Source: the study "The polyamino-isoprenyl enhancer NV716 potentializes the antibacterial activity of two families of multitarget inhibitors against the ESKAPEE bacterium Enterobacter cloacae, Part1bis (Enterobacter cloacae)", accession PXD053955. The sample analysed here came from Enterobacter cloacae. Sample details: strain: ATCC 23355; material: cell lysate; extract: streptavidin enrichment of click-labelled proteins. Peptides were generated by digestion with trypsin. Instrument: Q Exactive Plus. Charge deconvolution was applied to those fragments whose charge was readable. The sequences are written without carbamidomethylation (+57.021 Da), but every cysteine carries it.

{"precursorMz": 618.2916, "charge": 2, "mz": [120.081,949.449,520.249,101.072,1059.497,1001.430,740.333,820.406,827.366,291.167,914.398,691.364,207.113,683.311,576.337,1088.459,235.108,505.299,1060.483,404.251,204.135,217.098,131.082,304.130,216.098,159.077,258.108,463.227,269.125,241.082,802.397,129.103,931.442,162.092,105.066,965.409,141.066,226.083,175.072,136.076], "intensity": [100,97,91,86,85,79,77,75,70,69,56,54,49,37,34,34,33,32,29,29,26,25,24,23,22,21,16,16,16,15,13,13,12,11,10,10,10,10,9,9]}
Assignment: ASQEEDATLSGK, 50%; or ASQEEDATISGK, 50%
These differ only by I and L, which have the same mass.
Measured neutral mass: 1234.569 Da
Fragment ions (first sequence):
101.07: Imm-Q
129.10: y1-H2O
131.08: a2
141.07: b2-H2O
159.08: b2
204.14: y2
216.10: int SQ
258.11: int QE
269.13: b3-H2O
291.17: y3
404.25: y4
505.30: y5
576.34: y6
691.36: y7
802.40: y8-H2O
820.41: y8
931.44: y9-H2O
949.45: y9
1059.50: y10-H2O
1060.48: y10-NH3